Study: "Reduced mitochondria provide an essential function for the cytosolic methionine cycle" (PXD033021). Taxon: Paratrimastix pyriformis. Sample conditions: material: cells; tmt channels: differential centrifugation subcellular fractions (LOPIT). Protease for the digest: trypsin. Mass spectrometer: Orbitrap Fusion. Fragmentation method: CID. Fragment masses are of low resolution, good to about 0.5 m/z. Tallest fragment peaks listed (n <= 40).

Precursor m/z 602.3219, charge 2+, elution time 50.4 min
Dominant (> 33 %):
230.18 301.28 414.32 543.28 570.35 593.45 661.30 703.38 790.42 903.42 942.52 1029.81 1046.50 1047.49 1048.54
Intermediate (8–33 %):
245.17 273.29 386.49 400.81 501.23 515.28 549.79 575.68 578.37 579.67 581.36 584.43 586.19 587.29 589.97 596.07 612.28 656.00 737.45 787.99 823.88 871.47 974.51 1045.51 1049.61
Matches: {"[TMT6plex]-AIEC[Carbamidomethyl]PAASR": "confident"}
PTMs: a TMT 6/10/11-plex tag on the N-terminus and carbamidomethylation on C4 | Theoretical neutral mass: 1202.6280 Da | Matched intensity: 50% | Organism: Paratrimastix pyriformis | Precursor neutral mass: 1202.629 Da | Order taken from the database: P5-A6, S8-R9
What each peak is: y2-17 = 245.17; a1 = 273.29; b1 = 301.28; b2 = 414.32; y5 = 501.23; a3 = 515.28; b3 = 543.28; precursor-18^2 = 593.45; y6 = 661.30; b4 = 703.38; y7 = 790.42; b6 = 871.47; y8 = 903.42; b7 = 942.52